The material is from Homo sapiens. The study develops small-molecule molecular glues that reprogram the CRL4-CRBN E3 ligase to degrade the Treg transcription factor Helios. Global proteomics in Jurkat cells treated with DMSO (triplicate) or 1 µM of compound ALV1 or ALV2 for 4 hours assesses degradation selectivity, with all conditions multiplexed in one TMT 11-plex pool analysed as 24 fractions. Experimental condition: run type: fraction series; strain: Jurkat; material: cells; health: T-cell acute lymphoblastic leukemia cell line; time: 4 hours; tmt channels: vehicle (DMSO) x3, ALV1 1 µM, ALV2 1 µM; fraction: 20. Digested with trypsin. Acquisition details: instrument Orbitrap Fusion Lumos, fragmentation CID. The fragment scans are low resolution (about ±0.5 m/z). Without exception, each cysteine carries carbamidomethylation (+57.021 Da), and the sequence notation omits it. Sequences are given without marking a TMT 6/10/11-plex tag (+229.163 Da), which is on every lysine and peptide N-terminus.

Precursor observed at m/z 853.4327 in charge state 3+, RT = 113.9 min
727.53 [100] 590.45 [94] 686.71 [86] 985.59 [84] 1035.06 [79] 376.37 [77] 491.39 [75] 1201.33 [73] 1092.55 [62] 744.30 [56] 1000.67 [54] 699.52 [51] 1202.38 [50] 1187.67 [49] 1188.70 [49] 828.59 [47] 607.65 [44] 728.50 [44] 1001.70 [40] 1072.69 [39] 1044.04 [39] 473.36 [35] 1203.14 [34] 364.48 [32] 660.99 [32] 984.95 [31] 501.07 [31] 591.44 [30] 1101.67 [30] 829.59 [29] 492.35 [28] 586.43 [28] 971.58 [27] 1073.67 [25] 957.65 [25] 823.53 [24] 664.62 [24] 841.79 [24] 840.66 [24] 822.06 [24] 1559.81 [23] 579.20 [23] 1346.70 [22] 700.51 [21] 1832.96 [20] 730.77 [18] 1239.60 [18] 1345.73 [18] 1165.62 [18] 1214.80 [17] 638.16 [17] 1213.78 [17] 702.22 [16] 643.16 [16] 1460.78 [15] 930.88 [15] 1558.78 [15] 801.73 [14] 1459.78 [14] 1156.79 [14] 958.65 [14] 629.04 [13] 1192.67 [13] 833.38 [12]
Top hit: QDLLEEDDSAGGVCLHVDK
How sure: 0.99
Modified residues: only the fixed ones
Matched intensity: 66%
Bond coverage: 17 of 18
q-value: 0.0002
Taxon: Homo sapiens
Order not shown by the fragments: Q1-D2
Assigned peaks:
364.48: y4++
376.37: y1
473.36: b2
491.39: y2
492.35: y2 M+1
501.07: y6++
579.20: y8++
586.43: b3
590.45: y3
591.44: y3 M+1
607.65: y9++
629.04: b9-H2O++
638.16: b9++
643.16: y10++
664.62: b10-H2O++
686.71: y11++
699.52: b4
700.51: b4 M+1
702.22: b11++
727.53: y4
728.50: y4 M+1
730.77: b12++
744.30: y12++
801.73: y13++
823.53: y5-NH3
828.59: b5
829.59: b5 M+1
840.66: y5
930.88: y15++
957.65: b6
958.65: b6 M+1
984.95: b16++
1000.67: y6
1001.70: y6 M+1
1072.69: b7
1073.67: b7 M+1
1156.79: y8
1187.67: b8
1213.78: y9
1345.73: b10
1459.78: b12
1460.78: b12 M+1
1558.78: b13